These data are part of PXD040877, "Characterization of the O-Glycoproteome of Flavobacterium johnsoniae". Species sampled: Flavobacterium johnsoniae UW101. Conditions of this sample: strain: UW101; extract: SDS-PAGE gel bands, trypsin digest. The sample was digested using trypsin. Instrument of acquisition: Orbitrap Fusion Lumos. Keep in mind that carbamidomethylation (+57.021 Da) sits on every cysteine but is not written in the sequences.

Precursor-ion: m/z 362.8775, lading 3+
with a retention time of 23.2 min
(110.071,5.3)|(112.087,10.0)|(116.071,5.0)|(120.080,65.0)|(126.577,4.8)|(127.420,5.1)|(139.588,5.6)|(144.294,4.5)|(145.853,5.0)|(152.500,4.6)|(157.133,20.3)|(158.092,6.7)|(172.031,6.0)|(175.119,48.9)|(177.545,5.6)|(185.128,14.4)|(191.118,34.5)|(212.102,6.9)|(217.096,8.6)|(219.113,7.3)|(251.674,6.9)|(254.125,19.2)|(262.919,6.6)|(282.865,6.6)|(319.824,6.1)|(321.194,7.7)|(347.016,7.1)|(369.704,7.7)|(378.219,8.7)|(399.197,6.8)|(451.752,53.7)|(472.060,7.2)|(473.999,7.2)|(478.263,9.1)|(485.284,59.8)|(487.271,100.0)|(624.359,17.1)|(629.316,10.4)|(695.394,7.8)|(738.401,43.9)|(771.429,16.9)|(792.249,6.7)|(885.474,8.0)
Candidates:
* IAFNRPNVR: 99%
PTMs: none
Theoretical neutral mass: 1085.6094 Da
Precursor error: +1.2 ppm
Explained intensity: 74%
Backbone bonds with an ion: 6 of 8
Source protein: 1,4-dihydroxy-2-naphthoyl-CoA synthase (menB, A5FG70)
Protein positions: 23-31
Precursor neutral mass: 1085.611 Da
Annotation:
ion	m/z
imm. R-NH3	112.087
imm. F	120.080
a2	157.133
y1-NH3	158.092
y1	175.119
b2	185.128
int AF-CO	191.118
int PN	212.102
int AF	219.113
y5^2+	321.194
y6-NH3^2+	369.704
y6^2+	378.219
y7^2+	451.752
y4	485.284
y8^2+	487.271
y5-NH3	624.359
y6-NH3	738.401
y7-NH3	885.474